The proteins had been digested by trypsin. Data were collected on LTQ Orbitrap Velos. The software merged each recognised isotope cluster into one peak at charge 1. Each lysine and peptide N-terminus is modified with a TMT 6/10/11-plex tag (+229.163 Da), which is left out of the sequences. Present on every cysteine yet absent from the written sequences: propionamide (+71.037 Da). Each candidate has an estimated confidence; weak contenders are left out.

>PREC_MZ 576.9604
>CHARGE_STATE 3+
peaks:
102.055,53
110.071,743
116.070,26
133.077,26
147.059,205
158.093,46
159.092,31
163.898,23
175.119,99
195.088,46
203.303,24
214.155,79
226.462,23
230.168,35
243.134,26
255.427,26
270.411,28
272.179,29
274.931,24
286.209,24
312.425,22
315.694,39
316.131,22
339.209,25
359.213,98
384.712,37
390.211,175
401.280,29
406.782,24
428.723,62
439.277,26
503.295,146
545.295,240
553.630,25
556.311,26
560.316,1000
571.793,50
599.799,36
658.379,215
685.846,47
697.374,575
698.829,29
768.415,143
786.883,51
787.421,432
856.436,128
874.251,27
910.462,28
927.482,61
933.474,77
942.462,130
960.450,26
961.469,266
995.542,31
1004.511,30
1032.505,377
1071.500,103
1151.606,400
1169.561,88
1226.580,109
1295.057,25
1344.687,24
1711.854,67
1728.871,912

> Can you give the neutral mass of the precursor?
1727.859 Da, which is the difference m/z − 1.00728 multiplied by 3.

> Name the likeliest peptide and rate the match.
EWIECAHGIGGTR [99%]

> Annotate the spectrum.
175.12 [y1]; 390.21 [y4]; 503.30 [y5]; 560.32 [y6]; 697.37 [y7]; 768.42 [y8]; 384.71 [y8^2]; 942.46 [y9]; 1071.50 [y10]; 685.85 [y12^2]; 359.21 [b1]; 545.30 [b2]; 658.38 [b3]; 787.42 [b4]; 961.47 [b5]; 1032.51 [b6]; 1169.56 [b7]; 1226.58 [b8]; 158.09 [y1-NH3]; 933.47 [a5]; 1004.51 [a6]; 1728.87 [prec]; 195.09 [HG internal]; 243.13 [IE internal]; 102.06 [immonium E]; 110.07 [immonium H]; 159.09 [immonium W]

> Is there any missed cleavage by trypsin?
It has none.

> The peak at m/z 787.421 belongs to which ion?
The signal at m/z 787.421 is annotated b4: the first 4 residues (EWIE), charge 1+.

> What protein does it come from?
NADH dehydrogenase [ubiquinone] iron-sulfur protein 5 (Ndufs5, Q99LY9), residues 39 to 51.